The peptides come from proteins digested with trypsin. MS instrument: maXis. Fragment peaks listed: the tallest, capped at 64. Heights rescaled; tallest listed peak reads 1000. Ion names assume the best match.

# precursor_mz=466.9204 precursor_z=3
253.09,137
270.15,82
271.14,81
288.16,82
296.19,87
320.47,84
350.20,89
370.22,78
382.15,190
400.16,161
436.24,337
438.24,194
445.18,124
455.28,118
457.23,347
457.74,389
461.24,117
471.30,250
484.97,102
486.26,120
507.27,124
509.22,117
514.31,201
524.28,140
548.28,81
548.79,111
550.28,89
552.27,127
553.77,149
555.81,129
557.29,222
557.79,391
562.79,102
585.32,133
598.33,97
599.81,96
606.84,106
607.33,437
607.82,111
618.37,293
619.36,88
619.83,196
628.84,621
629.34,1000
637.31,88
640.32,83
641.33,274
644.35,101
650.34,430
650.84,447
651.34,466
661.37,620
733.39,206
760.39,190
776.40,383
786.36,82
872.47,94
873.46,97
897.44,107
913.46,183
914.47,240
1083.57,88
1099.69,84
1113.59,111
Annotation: 514.31 -> y4, 661.37 -> y5 +F, 776.40 -> y6 +D, 913.46 -> y7 +H, 457.23 -> y7++, 1113.59 -> y9 +TV, 557.29 -> y9++, 650.34 -> y11++ +SV, 644.35 -> y5-NH3, 548.28 -> y9-H2O++, 641.33 -> y11-H2O++, 461.24 -> precursor-NH3+++, 400.16 -> HDF internal, 457.74 -> y7++ 13C, 650.84 -> y11++ 13C, 651.34 -> y11++ 13C2
Sequence: VSVTVHDFPAK(carb)R
Match confidence: strong
Elemental formula: C62H99N19O18
Theoretical neutral mass: 1397.7415 Da
Stretches of unproven order: S2-V3, T4-V5, P9-R12